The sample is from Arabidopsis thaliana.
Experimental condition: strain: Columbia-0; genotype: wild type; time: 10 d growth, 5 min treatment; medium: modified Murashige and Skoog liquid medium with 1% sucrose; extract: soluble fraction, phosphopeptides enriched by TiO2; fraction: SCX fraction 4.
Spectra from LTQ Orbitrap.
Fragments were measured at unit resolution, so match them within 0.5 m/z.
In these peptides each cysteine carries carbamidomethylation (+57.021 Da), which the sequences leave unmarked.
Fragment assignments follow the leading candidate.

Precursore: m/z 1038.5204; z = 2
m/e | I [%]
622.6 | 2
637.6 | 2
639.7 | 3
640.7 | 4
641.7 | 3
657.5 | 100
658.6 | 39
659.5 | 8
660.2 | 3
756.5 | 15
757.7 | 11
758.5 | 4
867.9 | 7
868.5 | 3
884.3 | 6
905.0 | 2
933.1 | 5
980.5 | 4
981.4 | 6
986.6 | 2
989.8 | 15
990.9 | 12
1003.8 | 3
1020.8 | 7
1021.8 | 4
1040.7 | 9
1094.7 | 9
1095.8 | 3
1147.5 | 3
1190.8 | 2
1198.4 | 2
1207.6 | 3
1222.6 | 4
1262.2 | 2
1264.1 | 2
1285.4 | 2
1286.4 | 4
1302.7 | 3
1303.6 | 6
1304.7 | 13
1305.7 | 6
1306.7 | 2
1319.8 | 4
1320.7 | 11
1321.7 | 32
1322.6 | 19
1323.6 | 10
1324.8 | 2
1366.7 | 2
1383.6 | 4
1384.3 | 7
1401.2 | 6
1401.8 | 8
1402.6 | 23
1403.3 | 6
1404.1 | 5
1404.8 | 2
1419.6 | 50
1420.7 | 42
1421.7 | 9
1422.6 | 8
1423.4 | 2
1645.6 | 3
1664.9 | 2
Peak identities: none
Shortlist: unassigned
Measured neutral mass: 2075.026 Da